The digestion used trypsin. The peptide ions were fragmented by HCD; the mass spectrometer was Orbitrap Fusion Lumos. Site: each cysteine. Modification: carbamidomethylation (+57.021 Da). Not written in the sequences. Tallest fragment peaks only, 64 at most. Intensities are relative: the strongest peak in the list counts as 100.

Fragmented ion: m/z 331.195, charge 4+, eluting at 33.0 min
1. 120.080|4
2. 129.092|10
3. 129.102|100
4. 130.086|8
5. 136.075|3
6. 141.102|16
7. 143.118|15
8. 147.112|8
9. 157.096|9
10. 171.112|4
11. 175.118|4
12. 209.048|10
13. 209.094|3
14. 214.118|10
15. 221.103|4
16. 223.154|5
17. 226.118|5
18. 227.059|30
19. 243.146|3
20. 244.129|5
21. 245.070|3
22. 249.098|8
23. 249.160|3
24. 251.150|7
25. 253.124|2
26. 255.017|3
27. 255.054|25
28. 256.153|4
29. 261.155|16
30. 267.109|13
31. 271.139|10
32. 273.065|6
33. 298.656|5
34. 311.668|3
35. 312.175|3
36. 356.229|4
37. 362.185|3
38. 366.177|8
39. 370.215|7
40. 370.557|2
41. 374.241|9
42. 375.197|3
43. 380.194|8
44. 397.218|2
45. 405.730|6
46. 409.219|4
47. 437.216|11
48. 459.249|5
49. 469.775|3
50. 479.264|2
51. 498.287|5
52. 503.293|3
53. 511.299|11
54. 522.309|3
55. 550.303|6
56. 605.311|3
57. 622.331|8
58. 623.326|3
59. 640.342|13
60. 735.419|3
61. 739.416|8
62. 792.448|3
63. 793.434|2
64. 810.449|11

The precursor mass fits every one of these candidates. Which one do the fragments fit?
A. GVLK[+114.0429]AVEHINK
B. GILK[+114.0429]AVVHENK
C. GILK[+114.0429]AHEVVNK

Final answer: A, GVLK[+114.0429]AVEHINK. The matched b and y ions number 12 for A, 3 for B and 3 for C.

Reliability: secure
Peaks accounted for: 147.112 y1; 261.155 y2; 374.241 y3; 511.299 y4; 256.153 y4++; 640.342 y5; 214.118 y5+++; 739.416 y6; 370.215 y6++; 810.449 y7; 405.730 y7++; 157.096 b2; 130.086 y1-NH3; 243.146 y2-H2O; 244.129 y2-NH3; 356.229 y3-H2O; 622.331 y5-H2O; 623.326 y5-NH3; 311.668 y5-H2O++; 792.448 y7-H2O; 793.434 y7-NH3; 397.218 y7-NH3++; 522.309 b9-H2O++; 129.102 a2; 143.118 int. AV-CO; 171.112 int. AV; 223.154 int. HI-CO; 249.098 int. EH-H2O; 251.150 int. HI; 267.109 int. EH; 362.185 int. EHI-H2O; 366.177 int. VEH; 380.194 int. EHI; 437.216 int. AVEH; 479.264 int. VEHI